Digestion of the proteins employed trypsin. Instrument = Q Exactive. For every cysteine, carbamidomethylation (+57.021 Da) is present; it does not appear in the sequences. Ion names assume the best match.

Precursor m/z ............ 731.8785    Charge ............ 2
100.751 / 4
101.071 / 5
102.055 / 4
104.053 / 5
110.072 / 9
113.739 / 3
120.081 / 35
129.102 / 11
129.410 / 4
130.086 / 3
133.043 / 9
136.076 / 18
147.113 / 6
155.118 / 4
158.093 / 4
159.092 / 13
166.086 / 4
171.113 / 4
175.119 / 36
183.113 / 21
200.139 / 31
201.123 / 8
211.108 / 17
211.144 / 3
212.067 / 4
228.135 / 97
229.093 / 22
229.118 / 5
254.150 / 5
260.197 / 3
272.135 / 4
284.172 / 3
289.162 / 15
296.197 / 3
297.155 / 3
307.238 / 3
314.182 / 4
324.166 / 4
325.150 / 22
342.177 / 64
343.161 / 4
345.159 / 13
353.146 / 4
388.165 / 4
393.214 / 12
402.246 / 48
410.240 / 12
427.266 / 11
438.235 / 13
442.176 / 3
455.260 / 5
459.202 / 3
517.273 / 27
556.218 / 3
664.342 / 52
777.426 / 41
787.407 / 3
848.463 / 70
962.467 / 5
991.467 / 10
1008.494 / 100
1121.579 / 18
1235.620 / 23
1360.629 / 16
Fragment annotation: y1 +R (175.119), y2 +N (289.162), y3 +I (402.246), y4 +D (517.273), y5 +F (664.342), y6 +I (777.426), y7 +A (848.463), y8 +C (1008.494), y9 +L (1121.579), y10 +N (1235.620), b2 +LN (228.135), b3 +N (342.177), b4 +L (455.260), y1-17 (158.093), y2-17 (272.135), y8-17 (991.467), b2-17 (211.108), b3-18 (324.166), b3-17 (325.150), b4-17 (438.235), a2 (200.139), a3 (314.182), a4 (427.266), internal DI-28 (201.123), internal NN (229.093), internal DI (229.118), internal DIN (343.161), internal LCA (345.159), internal NLC (388.165), internal NLCA (459.202), imm. F (120.081), imm. C(cam) (133.043)
Interpretation: LNNLCAIFDINR
Probability correct: 0.99
Modified residues: only the fixed ones; Calculated mass: 1461.7398 Da; Precursor mass error: +1.8 ppm; Share of listed intensity explained: 80%; Cleavages seen: 10 of 11; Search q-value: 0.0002; Precursor neutral mass: 1461.742 Da; Residues the ladder does not order: L1-N2